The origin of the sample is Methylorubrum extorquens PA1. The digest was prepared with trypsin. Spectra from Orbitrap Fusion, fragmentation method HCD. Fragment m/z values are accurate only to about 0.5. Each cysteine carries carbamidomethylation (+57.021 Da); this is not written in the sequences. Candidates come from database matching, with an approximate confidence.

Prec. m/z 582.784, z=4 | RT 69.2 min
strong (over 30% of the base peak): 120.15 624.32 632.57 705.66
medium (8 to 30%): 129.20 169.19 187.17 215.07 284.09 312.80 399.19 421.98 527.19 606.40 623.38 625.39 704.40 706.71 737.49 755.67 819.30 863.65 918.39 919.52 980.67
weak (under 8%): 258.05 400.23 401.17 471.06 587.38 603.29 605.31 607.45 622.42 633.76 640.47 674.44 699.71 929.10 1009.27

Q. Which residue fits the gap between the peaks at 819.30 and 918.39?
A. Spacing 99.09 -> valine (V), residue mass 99.07.

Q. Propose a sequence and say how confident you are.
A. VDPCMSEVFPWDKIPAAHTK
ID confidence: 0.99

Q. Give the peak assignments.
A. {"y5": 527.19, "y6": 624.32, "y6^2": 312.80, "y7": 737.49, "y9": 980.67, "y11^2": 632.57, "y11^3": 421.98, "y12^3": 471.06, "y13^2": 755.67, "y15^2": 863.65, "y16^2": 929.10, "y17^2": 1009.27, "b2": 215.07, "b5": 603.29, "b7": 819.30, "b8": 918.39, "y1-H2O": 129.20, "y6-H2O": 606.40, "y11-H2O^2": 623.38, "a2": 187.17, "a3": 284.09, "y18^3 or y12^2": 705.66, "imm F": 120.15, "y6 iso1": 625.39}

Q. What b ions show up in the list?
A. b2, b5, b7 and b8.

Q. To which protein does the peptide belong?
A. Alcohol dehydrogenase (adhA, Q49134), residues 376 to 395.